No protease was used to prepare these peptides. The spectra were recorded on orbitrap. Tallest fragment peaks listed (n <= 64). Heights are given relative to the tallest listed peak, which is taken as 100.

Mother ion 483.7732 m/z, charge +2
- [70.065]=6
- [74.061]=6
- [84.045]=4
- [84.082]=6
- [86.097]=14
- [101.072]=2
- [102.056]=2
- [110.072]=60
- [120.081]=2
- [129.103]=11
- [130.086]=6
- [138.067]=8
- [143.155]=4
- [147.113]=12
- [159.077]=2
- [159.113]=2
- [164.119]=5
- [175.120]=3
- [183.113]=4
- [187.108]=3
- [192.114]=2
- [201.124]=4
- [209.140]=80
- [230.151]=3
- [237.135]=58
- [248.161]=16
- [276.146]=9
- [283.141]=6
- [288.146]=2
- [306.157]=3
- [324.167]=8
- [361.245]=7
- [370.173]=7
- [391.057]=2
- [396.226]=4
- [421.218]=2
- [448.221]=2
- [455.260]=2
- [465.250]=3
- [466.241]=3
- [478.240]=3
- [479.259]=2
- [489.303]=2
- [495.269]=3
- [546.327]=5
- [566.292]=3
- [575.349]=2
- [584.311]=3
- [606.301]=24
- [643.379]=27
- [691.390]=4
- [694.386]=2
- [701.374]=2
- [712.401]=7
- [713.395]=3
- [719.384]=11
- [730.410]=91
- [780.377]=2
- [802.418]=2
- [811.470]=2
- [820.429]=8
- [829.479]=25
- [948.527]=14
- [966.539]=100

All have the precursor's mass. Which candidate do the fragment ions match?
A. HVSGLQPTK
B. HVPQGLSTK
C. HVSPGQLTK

Which one? C, HVSPGQLTK. Count the b and y ions that match: 9 for A, 7 for B and 15 for C.

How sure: 99%
Fragment matches: y1 (147.113) | y2 (248.161) | y3 (361.245) | y4 (489.303) | y5 (546.327) | y6 (643.379) | y7 (730.410) | y8 (829.479) | b2 (237.135) | b3 (324.167) | b4 (421.218) | b5 (478.240) | b6 (606.301) | b7 (719.384) | b8 (820.429) | y1-18 (129.103) | y1-17 (130.086) | y2-18 (230.151) | y7-18 (712.401) | y8-18 (811.470) | b3-18 (306.157) | b7-18 (701.374) | b8-18 (802.418) | a2 (209.140) | a7 (691.390) | parent (966.539) | internal VS-28 (159.113) | internal VS (187.108) | internal PGQ (283.141) | internal SPGQ (370.173) | internal PGQL (396.226) | immonium P (70.065) | immonium T (74.061) | immonium Q-17 (84.045) | immonium K-17 (84.082) | immonium L/I (86.097) | immonium Q (101.072) | immonium H (110.072)